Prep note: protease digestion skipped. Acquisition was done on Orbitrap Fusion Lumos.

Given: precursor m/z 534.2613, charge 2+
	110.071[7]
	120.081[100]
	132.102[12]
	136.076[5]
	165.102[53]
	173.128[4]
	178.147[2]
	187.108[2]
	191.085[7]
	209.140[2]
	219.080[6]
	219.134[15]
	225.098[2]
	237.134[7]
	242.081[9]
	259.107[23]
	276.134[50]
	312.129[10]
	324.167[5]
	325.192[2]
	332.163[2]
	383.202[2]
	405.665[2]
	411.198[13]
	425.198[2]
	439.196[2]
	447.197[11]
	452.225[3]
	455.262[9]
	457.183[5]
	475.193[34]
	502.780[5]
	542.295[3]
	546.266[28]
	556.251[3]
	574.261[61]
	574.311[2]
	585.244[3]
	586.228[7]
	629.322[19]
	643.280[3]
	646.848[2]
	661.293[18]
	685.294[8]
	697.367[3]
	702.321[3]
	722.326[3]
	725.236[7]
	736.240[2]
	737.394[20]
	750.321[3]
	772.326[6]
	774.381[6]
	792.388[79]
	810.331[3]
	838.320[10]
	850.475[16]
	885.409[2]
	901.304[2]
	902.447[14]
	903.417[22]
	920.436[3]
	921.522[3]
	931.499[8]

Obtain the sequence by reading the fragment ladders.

With m/z 534.2613 and charge 2+, the precursor has a neutral mass of 1066.508 Da.

In the y series, reading runs from the C-terminus and begins at water plus a proton (19.018):
y1 132.102: +113.084 = L/I
y2 219.134: +87.032 = S
y4 455.262: +236.128 = a gap that fits H + V (order open)
y5 542.295: +87.033 = S
y6 629.322: +87.027 = S
y7 792.388: +163.066 = Y
y8 920.436: +128.048 = Q
Final y -> MH+: 147.08 = F

b-ion ladder, read starting at the N-terminus, from a single proton (1.007):
b2 276.134: +275.127 = a gap that fits F + Q, or K + M(+15.99) (order open)
b3 439.196: +163.062 = Y
b(n) 750.321: +311.125 = a gap of unknown composition
Going from the last b ion to the whole peptide (MH+ minus water): 299.18 = a gap of unknown composition

Given the precursor mass, the b ion at 750.321 and the y ion at 455.262 break bonds that are 137.06 apart: H
Given the precursor mass, the b ion at 750.321 and the y ion at 219.134 break bonds that are 99.07 apart: V

Match = FQYSSHVSL, mass (calc.) = 1066.508 Da. Telling L from I takes more than these masses.

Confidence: near certain
Annotation:
- immonium H, 110.071
- immonium F, 120.081
- y1, 132.102
- immonium Y, 136.076
- internal VS, 187.108
- internal HV-CO, 209.140
- y2, 219.134
- internal SH, 225.098
- internal HV, 237.134
- b2-NH3, 259.107
- b2, 276.134
- internal SSH, 312.129
- internal SHV, 324.167
- a3, 411.198
- b7^2, 425.198
- b3, 439.196
- y4, 455.262
- internal YSSH, 475.193
- y5, 542.295
- y6, 629.322
- a6, 722.326
- b6, 750.321
- y7-H2O, 774.381
- y7, 792.388
- y8-H2O, 902.447
- y8-NH3, 903.417
- y8, 920.436